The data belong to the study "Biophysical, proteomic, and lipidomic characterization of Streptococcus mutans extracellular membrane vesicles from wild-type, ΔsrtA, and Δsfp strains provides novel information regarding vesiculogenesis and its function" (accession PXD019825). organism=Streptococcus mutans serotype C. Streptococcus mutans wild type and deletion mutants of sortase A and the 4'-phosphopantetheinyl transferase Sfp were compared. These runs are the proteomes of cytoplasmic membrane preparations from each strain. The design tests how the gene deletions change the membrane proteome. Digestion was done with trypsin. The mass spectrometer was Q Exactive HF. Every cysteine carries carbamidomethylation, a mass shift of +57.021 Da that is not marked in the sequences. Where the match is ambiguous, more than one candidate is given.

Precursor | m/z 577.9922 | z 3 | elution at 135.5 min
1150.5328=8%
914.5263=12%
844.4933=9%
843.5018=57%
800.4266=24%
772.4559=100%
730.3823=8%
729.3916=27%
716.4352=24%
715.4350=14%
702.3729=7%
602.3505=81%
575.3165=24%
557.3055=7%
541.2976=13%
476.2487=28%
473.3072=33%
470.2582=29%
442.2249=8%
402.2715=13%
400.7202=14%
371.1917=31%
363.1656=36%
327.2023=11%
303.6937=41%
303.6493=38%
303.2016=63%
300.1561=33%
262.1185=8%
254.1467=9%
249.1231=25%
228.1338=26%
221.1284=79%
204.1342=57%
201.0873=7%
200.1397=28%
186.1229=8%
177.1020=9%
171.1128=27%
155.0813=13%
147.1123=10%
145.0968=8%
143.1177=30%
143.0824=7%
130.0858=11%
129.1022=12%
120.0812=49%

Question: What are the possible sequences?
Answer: TFNLVATAAAGIEAVVGK
Posterior probability: 0.99

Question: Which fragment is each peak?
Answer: 772.4559 [y8+]; 602.3505 [y6+]; 221.1284 [a2+]; 303.2016 [y3+]; 843.5018 [y9+]; 204.1342 [y2+]; 120.0812 [immonium F]; 363.1656 [b3+]; 300.1561 [int GIE]; 473.3072 [y5+]; 371.1917 [int AGIE]; 143.1177 [int VA-CO]; 200.1397 [int NL-CO]; 476.2487 [b4+]; 171.1128 [int VA]; 729.3916 [b7-H2O+]; 228.1338 [int NL]; 249.1231 [b2+]; 800.4266 [b8-H2O+]; 575.3165 [b5+]; 715.4350 [y7+]; 402.2715 [y4+]; 129.1022 [y1-H2O+]; 914.5263 [y10+]; 130.0858 [y1-NH3+]; 327.2023 [int NLV]; 147.1123 [y1+]; 730.3823 [b7-NH3+]; 186.1229 [y2-H2O+]; 262.1185 [int FN]; 557.3055 [b5-H2O+]; 201.0873 [int EA]; 143.0824 [int AA]